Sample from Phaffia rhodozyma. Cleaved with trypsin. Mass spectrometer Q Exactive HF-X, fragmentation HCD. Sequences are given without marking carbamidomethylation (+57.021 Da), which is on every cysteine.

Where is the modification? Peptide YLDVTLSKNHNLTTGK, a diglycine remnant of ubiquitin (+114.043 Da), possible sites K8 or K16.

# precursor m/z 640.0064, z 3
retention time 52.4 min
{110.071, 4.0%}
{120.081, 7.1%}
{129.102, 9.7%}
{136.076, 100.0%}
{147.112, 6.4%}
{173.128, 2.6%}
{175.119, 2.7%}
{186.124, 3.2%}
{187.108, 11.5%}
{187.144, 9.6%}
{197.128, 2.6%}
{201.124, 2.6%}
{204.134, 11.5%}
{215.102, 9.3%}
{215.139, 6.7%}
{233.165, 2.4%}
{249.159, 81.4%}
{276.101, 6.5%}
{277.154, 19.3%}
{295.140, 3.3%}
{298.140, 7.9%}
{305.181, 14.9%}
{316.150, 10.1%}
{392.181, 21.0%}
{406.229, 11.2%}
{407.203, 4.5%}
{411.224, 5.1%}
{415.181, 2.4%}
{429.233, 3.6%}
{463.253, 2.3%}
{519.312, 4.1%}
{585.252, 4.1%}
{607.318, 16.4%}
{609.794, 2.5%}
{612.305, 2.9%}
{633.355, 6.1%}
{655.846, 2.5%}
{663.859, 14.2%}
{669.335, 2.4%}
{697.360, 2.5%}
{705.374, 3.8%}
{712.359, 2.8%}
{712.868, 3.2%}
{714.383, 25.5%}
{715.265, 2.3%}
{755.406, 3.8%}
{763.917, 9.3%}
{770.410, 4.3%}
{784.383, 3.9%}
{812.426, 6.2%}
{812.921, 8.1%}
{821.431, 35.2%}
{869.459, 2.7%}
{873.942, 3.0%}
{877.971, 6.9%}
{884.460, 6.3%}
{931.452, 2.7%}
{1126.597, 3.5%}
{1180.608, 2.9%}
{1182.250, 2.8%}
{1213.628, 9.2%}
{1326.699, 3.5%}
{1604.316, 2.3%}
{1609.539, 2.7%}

Ion(s) y2 at 204.134, y3 at 305.181 and y4 at 406.229: match for K8, no match for K16. Answer: K8 (YLDVTLSK[GG]NHNLTTGK).

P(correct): 99%
Ions assigned:
  110.071 imm(H)
  129.102 y1-H2O
  136.076 imm(Y)
  147.112 y1
  173.128 int(VT-CO)
  186.124 y2-H2O
  187.108 y2-NH3
  187.144 int(TL-CO)
  197.128 int(TL-H2O)
  201.124 int(VT)
  204.134 y2
  215.102 int(DV)
  215.139 int(TL)
  249.159 a2
  277.154 b2
  298.140 int(DVT-H2O)
  305.181 y3
  316.150 int(DVT)
  392.181 b3
  406.229 y4
  429.233 int(LDVT)
  519.312 y5
  607.318 y10 2+
  633.355 y6
  663.859 y11 2+
  705.374 b6
  714.383 y12 2+
  755.406 y13-NH3 2+
  763.917 y13 2+
  770.410 y7
  812.426 y14-H2O 2+
  812.921 y14-NH3 2+
  821.431 y14 2+
  869.459 y15-NH3 2+
  877.971 y15 2+
  884.460 y8
  1126.597 y9
  1213.628 y10
  1326.699 y11